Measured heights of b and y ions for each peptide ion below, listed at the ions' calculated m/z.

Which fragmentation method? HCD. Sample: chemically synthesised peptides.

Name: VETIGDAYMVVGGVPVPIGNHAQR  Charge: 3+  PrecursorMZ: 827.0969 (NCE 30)
peak 175.1190 30 y(1)+
peak 229.1183 350 b(2)+
peak 330.1660 190 b(3)+
peak 446.7410 460 y(8)++
peak 511.2736 30 y(4)+
peak 544.8016 90 y(10)++
peak 682.3380 140 y(6)+
peak 795.4220 40 y(7)+
peak 849.3989 40 b(8)+
peak 892.4748 719 y(8)+
peak 991.5432 40 y(9)+
peak 1019.0204 100 y(20)++
peak 1075.5624 30 y(21)++
peak 1079.5078 50 b(10)+
peak 1088.5959 999 y(10)+
peak 1126.0862 40 y(22)++
peak 1187.6643 30 y(11)+
peak 1244.6858 30 y(12)+
peak 1301.7073 240 y(13)+
peak 1400.7758 90 y(14)+
peak 1499.8441 30 y(15)+

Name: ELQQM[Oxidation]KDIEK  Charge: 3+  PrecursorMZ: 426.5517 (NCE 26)
peak 147.1128 736 y(1)+
peak 243.1339 105 b(2)+
peak 276.1554 315 y(2)+
peak 316.6843 315 y(5)++
peak 389.2395 579 y(3)+
peak 390.2020 999 y(6)++
peak 454.2313 736 y(7)++
peak 504.2664 473 y(4)+
peak 518.2606 841 y(8)++
peak 574.8026 263 y(9)++
peak 632.3614 210 y(5)+
peak 779.3968 105 y(6)+
peak 889.4084 53 b(7)+

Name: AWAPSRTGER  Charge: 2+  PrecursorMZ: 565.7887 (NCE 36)
peak 175.1190 616 y(1)+
peak 258.1237 999 b(2)+
peak 304.1616 10 y(2)+
peak 329.1608 121 b(3)+
peak 361.1830 61 y(3)+
peak 401.7119 333 y(7)++
peak 426.2136 10 b(4)+
peak 437.2305 232 y(8)++
peak 462.2307 121 y(4)+
peak 513.2456 61 b(5)+
peak 530.2701 161 y(9)++
peak 669.3467 40 b(6)+
peak 705.3638 10 y(6)+
peak 770.3944 10 b(7)+
peak 802.4166 161 y(7)+
peak 827.4158 40 b(8)+
peak 873.4537 111 y(8)+
peak 956.4584 353 b(9)+

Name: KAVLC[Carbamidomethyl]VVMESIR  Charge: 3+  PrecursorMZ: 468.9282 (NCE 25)
peak 175.1190 40 y(1)+
peak 286.6649 120 b(5)++
peak 299.2078 10 b(3)+
peak 318.1627 120 y(5)++
peak 336.1991 70 b(6)++
peak 367.6969 40 y(6)++
peak 375.2350 130 y(3)+
peak 385.7333 30 b(7)++
peak 412.2918 60 b(4)+
peak 504.2776 370 y(4)+
peak 572.3225 350 b(5)+
peak 635.3181 999 y(5)+
peak 671.3909 639 b(6)+
peak 734.3865 300 y(6)+
peak 770.4593 220 b(7)+
peak 833.4550 50 y(7)+
peak 901.4998 30 b(8)+

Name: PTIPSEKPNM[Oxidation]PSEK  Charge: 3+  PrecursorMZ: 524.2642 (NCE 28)
peak 147.1128 20 y(1)+
peak 199.1077 170 b(2)+
peak 312.1918 60 b(3)+
peak 409.6893 30 y(7)++
peak 460.2402 20 y(4)+
peak 473.7368 10 y(8)++
peak 581.7740 40 y(10)++
peak 625.3192 10 b(6)+
peak 630.3005 999 y(11)++
peak 686.8425 190 y(12)++
peak 737.3663 90 y(13)++
peak 818.3713 80 y(7)+

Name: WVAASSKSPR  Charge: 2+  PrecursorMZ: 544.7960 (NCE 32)
peak 175.1190 30 y(1)+
peak 272.1717 30 y(2)+
peak 286.1550 220 b(2)+
peak 331.1850 30 y(6)++
peak 357.1921 100 b(3)+
peak 359.2037 50 y(3)+
peak 366.7036 40 y(7)++
peak 402.2221 290 y(8)++
peak 451.7563 110 y(9)++
peak 487.2987 40 y(4)+
peak 574.3307 70 y(5)+
peak 661.3628 200 y(6)+
peak 732.3999 250 y(7)+
peak 803.4370 999 y(8)+
peak 902.5054 120 y(9)+

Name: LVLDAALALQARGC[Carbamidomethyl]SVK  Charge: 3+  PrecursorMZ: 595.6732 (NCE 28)
peak 147.1128 20 y(1)+
peak 213.1598 220 b(2)+
peak 326.2438 20 b(3)+
peak 441.2708 10 b(4)+
peak 509.7768 20 y(9)++
peak 545.2953 60 y(10)++
peak 601.8373 100 y(11)++
peak 637.3559 130 y(12)++
peak 672.8745 200 y(13)++
peak 730.3879 360 y(14)++
peak 777.4036 20 y(7)+
peak 786.9299 999 y(15)++
peak 836.4642 70 y(16)++
peak 905.4622 20 y(8)+
peak 1018.5462 20 y(9)+
peak 1089.5834 30 y(10)+

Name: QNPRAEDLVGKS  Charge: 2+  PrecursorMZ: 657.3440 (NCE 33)
peak 234.1448 330 y(2)+
peak 243.1088 100 b(2)+
peak 291.1663 639 y(3)+
peak 390.2347 130 y(4)+
peak 406.1883 130 b(7)++
peak 462.7303 120 b(8)++
peak 496.2627 30 b(4)+
peak 503.3188 100 y(5)+
peak 512.2645 20 b(9)++
peak 536.2933 60 y(10)++
peak 540.7753 20 b(10)++
peak 567.2997 20 b(5)+
peak 593.3148 20 y(11)++
peak 604.8228 50 b(11)++
peak 618.3457 20 y(6)+
peak 696.3423 70 b(6)+
peak 811.3693 689 b(7)+
peak 818.4254 10 y(8)+
peak 924.4534 669 b(8)+
peak 1023.5218 999 b(9)+
peak 1071.5793 110 y(10)+
peak 1080.5432 559 b(10)+

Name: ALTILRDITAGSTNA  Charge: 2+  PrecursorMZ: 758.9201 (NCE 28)
peak 185.1284 220 b(2)+
peak 204.0979 609 y(2)+
peak 286.1761 230 b(3)+
peak 305.1456 370 y(3)+
peak 392.1776 80 y(4)+
peak 399.2602 110 b(4)+
peak 448.7818 20 b(8)++
peak 449.1991 200 y(5)+
peak 499.3057 90 b(9)++
peak 512.3442 30 b(5)+
peak 520.2361 250 y(6)+
peak 534.8242 50 b(10)++
peak 563.3350 220 b(11)++
peak 606.8510 90 b(12)++
peak 621.2839 270 y(7)+
peak 657.3748 20 b(13)++
peak 668.4454 150 b(6)+
peak 723.4016 40 y(14)++
peak 783.4723 150 b(7)+
peak 896.5564 789 b(8)+
peak 997.6041 769 b(9)+
peak 1005.4960 150 y(10)+
peak 1068.6411 999 b(10)+
peak 1118.5801 150 y(11)+
peak 1125.6626 549 b(11)+
peak 1212.6947 450 b(12)+
peak 1231.6641 50 y(12)+
peak 1313.7423 400 b(13)+
peak 1332.7118 80 y(13)+

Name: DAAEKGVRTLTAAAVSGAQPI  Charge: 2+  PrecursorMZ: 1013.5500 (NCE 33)
peak 132.1019 90 y(1)+
peak 187.0713 90 b(2)+
peak 229.1547 999 y(2)+
peak 258.1085 90 b(3)+
peak 357.2133 40 y(3)+
peak 387.1510 50 b(4)+
peak 571.8118 20 b(11)++
peak 607.3304 70 b(12)++
peak 642.8489 280 b(13)++
peak 678.3675 440 b(14)++
peak 727.9017 150 b(15)++
peak 771.4177 80 b(16)++
peak 799.9285 70 b(17)++
peak 827.4370 30 b(8)+
peak 835.4470 80 b(18)++
peak 899.4763 100 b(19)++
peak 1041.5687 60 b(10)+
peak 1098.6154 40 y(12)+
peak 1142.6165 30 b(11)+
peak 1213.6536 50 b(12)+
peak 1284.6907 100 b(13)+
peak 1355.7278 200 b(14)+
peak 1454.7961 150 b(15)+
peak 1511.8540 30 y(16)+
peak 1541.8282 40 b(16)+
peak 1598.8496 30 b(17)+
peak 1669.8867 140 b(18)+
peak 1797.9453 150 b(19)+

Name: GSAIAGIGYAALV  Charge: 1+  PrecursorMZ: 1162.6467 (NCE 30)
peak 216.0979 130 b(3)+
peak 231.1703 120 y(2)+
peak 329.1819 190 b(4)+
peak 400.2191 260 b(5)+
peak 457.2405 999 b(6)+
peak 570.3246 400 b(7)+
peak 627.3461 200 b(8)+
peak 790.4094 160 b(9)+
peak 861.4465 240 b(10)+
peak 932.4836 250 b(11)+

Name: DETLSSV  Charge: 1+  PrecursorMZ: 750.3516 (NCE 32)
peak 118.0863 13 y(1)+
peak 205.1183 143 y(2)+
peak 245.0768 753 b(2)+
peak 292.1503 104 y(3)+
peak 346.1245 999 b(3)+
peak 405.2344 26 y(4)+
peak 459.2086 78 b(4)+
peak 546.2406 65 b(5)+
peak 633.2726 52 b(6)+

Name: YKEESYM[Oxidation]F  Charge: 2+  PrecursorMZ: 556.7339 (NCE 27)
peak 166.0863 999 y(1)+
peak 292.1656 360 b(2)+
peak 313.1216 849 y(2)+
peak 400.6767 160 b(6)++
peak 421.2082 140 b(3)+
peak 474.1944 360 b(7)++
peak 476.1850 110 y(3)+
peak 550.2507 220 b(4)+
peak 563.2170 100 y(4)+
peak 637.2828 250 b(5)+
peak 800.3461 919 b(6)+
peak 821.3022 50 y(6)+
peak 947.3815 529 b(7)+
peak 949.3972 170 y(7)+

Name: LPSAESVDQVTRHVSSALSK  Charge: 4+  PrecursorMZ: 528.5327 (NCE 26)
peak 147.1128 28 y(1)+
peak 211.1441 83 b(2)+
peak 234.1448 28 y(2)+
peak 438.2492 69 y(12)+++
peak 476.5916 55 y(13)+++
peak 492.7829 14 y(9)++
peak 498.2558 28 b(5)+
peak 505.2980 42 y(5)+
peak 507.2670 28 b(14)+++
peak 538.6251 42 y(15)+++
peak 543.3067 194 y(10)++
peak 581.6392 69 y(16)+++
peak 585.2878 42 b(6)+
peak 588.9673 28 b(17)+++
peak 592.3301 125 y(6)+
peak 592.8409 125 y(11)++
peak 605.3183 69 y(17)+++
peak 634.3290 569 y(18)+++
peak 642.3331 14 b(12)++
peak 656.8702 111 y(12)++
peak 666.6799 999 y(19)+++
peak 684.3563 14 b(7)+
peak 691.3985 28 y(7)+
peak 710.8626 55 b(13)++
peak 714.3837 180 y(13)++
peak 763.9179 42 y(14)++
peak 799.3832 42 b(8)+
peak 807.4339 97 y(15)++
peak 871.9552 69 y(16)++
peak 882.9474 14 b(17)++
peak 907.4738 42 y(17)++
peak 927.4418 28 b(9)+
peak 950.9898 69 y(18)++